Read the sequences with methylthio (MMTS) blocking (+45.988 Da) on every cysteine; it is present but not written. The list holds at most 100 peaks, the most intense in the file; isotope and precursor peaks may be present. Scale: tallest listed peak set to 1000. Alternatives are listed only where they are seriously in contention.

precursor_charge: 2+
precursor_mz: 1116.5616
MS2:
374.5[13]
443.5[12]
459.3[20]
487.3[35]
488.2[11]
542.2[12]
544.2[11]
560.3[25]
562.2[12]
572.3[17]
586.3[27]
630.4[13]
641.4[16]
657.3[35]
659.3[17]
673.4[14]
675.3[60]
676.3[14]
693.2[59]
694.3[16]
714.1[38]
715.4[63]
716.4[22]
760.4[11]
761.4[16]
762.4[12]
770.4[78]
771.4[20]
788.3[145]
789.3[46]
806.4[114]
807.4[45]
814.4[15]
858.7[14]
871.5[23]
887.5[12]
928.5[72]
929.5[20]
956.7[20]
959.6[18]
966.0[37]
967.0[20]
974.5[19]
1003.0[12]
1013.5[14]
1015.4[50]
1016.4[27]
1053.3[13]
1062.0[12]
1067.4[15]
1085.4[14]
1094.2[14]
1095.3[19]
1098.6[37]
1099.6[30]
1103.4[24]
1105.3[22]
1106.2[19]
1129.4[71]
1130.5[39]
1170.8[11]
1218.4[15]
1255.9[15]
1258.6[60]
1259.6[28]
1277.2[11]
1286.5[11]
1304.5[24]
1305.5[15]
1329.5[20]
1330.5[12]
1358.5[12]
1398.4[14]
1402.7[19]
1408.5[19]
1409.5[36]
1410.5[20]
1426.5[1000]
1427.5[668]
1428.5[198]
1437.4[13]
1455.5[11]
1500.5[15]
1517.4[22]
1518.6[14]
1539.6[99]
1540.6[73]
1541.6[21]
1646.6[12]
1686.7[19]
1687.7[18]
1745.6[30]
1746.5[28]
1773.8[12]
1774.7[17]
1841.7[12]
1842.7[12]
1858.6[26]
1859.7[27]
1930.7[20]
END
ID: LDTESFLPAENSGGVEVLAQR, firm
PTMs: none
Precursor mass error: +0.7 ppm
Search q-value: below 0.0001
From protein: V-type proton ATPase subunit E (BEMITA_LOCUS3515, A0A9P0EYC2)
Position in protein: 208-228
Protein's organism: Bemisia tabaci
Precursor neutral mass: 2231.109 Da
Order taken from the database: L1-F6, G14-V15, L18-R21
Assigned peaks: 487.3 y4, 586.3 y5, 715.4 y6, 871.5 y8, 928.5 y9, 1015.4 y10, 1129.4 y11, 1258.6 y12, 1329.5 y13, 1426.5 y14, 714.1 y14++, 1539.6 y15, 770.4 y15++, 693.2 b6, 806.4 b7, 1103.4 b10, 1304.5 b12, 1745.6 b17, 1409.5 y14-NH3, 675.3 b6-H2O, 788.3 b7-H2O, 488.2 y4 13C, 676.3 b6-H2O 13C, 694.3 b6 13C, 716.4 y6 13C, 789.3 b7-H2O 13C, 807.4 b7 13C, 929.5 y9 13C, 1016.4 y10 13C, 1130.5 y11 13C, 1259.6 y12 13C, 1305.5 b12 13C, 1330.5 y13 13C, 1410.5 y14-NH3 13C, 1427.5 y14 13C, 1540.6 y15 13C, 1746.5 b17 13C

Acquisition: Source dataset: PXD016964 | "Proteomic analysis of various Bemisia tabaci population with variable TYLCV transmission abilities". Sample organism: Bemisia tabaci. Experimental condition: material: whole adult insects; medium: cotton seedlings. The peptides result from digestion with trypsin. For these measurements the instrument was LTQ Orbitrap Velos. Expect fragment mass errors of up to 0.5 m/z.